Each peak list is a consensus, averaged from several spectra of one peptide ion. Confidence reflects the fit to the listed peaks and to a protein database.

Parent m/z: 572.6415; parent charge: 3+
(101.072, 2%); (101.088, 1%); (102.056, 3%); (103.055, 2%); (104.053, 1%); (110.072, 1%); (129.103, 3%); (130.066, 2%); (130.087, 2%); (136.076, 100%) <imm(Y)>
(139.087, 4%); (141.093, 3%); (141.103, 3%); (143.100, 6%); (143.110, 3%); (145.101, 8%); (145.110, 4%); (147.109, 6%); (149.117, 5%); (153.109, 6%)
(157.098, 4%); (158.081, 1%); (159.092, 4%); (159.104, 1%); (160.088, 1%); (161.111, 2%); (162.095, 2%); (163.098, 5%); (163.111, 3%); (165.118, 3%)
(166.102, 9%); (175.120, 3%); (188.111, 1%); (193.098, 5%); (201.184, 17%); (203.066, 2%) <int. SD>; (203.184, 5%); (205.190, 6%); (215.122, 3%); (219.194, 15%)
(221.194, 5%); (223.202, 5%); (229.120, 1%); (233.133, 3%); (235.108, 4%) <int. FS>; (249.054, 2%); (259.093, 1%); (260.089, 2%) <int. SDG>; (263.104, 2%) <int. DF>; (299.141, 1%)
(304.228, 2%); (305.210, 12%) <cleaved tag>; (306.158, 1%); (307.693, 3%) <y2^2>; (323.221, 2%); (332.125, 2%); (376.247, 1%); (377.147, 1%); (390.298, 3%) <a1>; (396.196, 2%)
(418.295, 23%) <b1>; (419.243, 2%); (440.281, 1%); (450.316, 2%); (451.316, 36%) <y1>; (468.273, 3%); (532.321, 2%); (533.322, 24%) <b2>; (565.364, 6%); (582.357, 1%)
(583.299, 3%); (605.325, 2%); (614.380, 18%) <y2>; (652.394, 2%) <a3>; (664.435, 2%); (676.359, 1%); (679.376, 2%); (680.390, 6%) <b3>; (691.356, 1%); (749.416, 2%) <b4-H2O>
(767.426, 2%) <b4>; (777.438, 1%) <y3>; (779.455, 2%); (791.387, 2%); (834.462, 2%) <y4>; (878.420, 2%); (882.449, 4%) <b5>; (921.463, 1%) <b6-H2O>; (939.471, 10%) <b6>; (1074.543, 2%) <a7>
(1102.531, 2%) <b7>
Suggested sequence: (+304.21)-IDFSDGYYK(+304.21) (confidence 0.99)
Molecular formula: C66[13C]14H118N16[15N]2O23
Explained intensity: 55%
Cleavages seen: 8 of 8
Protein: Glutamine-binding periplasmic protein (glnH, P0AEQ3)
Protein positions: 101-109
Taxon: Escherichia coli
Order taken from the database: none

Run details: Material from Escherichia coli was analysed. MS2 fragmentation method: HCD.